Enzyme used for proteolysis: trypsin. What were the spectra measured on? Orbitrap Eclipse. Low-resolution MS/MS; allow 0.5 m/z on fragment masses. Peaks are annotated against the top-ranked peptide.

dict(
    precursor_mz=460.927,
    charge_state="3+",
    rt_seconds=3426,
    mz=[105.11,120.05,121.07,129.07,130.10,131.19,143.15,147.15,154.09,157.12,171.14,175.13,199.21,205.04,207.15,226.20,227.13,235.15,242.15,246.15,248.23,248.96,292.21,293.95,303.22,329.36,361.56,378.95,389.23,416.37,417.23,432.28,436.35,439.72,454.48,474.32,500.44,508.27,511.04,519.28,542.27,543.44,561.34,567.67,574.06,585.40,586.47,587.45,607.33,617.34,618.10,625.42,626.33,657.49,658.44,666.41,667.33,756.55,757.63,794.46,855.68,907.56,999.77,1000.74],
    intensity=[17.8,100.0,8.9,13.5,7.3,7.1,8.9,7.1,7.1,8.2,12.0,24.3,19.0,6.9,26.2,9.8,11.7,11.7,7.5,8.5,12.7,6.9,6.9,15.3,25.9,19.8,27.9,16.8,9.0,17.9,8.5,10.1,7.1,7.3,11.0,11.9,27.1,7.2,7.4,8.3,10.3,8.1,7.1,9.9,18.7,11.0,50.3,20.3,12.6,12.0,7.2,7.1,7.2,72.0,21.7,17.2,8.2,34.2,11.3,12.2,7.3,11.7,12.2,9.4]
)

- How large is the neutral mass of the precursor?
  By the relation M = (m/z − 1.00728) × 3, M is 1379.759 Da.

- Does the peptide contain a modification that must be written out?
  Yes, as follows: oxidation on M3.

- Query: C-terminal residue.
  R = arginine.

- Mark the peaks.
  [(120.05, "immonium F"), (157.12, "y1-H2O"), (175.13, "y1"), (207.15, "a2"), (235.15, "b2"), (293.95, "y5²⁺"), (303.22, "y2"), (329.36, "y6²⁺"), (378.95, "y7²⁺"), (389.23, "b8-H2O²⁺"), (416.37, "y3"), (474.32, "b10-H2O²⁺"), (500.44, "y10²⁺"), (508.27, "b5-H2O"), (574.06, "y11²⁺"), (586.47, "y5"), (587.45, "y5 13C"), (607.33, "b6-H2O"), (617.34, "y12²⁺"), (625.42, "b6"), (657.49, "y6"), (658.44, "y6 13C"), (756.55, "y7"), (757.63, "y7 13C"), (855.68, "y8"), (999.77, "y10"), (1000.74, "y10 13C")]

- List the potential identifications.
  FSM(+15.99)GSVVAGLLKR, 0.99

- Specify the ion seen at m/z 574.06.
  You are looking at y11²⁺ at m/z 574.06, which corresponds to the last 11 residues (MGSVVAGLLKR), charge 2+.

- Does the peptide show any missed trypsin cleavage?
  It contains 1, located after K12.

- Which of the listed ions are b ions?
  b2 and b6.

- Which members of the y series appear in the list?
  y1, y2, y3, y5, y6, y7, y8, y10, y11 and y12.